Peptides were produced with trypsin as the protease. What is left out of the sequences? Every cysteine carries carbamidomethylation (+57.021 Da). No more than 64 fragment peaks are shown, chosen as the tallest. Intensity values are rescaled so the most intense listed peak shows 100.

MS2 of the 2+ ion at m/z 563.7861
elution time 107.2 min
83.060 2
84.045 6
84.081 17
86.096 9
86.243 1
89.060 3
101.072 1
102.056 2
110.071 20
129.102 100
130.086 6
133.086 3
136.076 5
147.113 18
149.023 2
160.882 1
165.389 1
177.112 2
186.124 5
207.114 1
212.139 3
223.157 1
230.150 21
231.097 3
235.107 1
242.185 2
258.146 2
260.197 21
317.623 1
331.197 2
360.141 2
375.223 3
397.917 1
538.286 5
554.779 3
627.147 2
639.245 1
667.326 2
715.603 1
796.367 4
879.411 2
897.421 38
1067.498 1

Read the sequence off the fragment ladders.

A neutral mass of 1125.558 Da follows from the precursor at m/z 563.7861 with charge 2+.

y fragments, read from the C-terminus, starting with one water and one proton (19.018):
y1 147.113: +128.095 = K
y2 260.197: +113.084 = L/I
y3 375.223: +115.026 = D
y4 538.286: +163.063 = Y
y5 667.326: +129.040 = E
y6 796.367: +129.041 = E
y7 897.421: +101.054 = T
Intact peptide (MH+) less the final y ion: 229.14 = a gap (could be K + T, in either order)

b ladder as read from the N-terminus, with a proton (1.007) as the base:
b2 230.150: +229.143 = a gap (could be K + T, in either order)
b3 331.197: +101.047 = T

These singly charged ions give only part of the sequence: <229.143>TEEYDLK. Each L may be isoleucine.

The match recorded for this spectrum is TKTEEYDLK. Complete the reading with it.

The gap of 229.143 is TK, calculated 229.143.
Whole peptide: calculated 1125.555 Da, measured 1125.558.

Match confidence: 99%
Peak identities: y1 (147.113); y2 (260.197); y3 (375.223); y4 (538.286); y5 (667.326); y6 (796.367); y7 (897.421); b2 (230.150); b3 (331.197); y1-H2O (129.102); y1-NH3 (130.086); y2-H2O (242.185); y7-H2O (879.411); b2-H2O (212.139); precursor-H2O++ (554.779); TE internal (231.097); TEE internal (360.141); immonium E-H2O (84.045); immonium K-NH3 (84.081); immonium L/I (86.096); immonium E (102.056); immonium Y (136.076)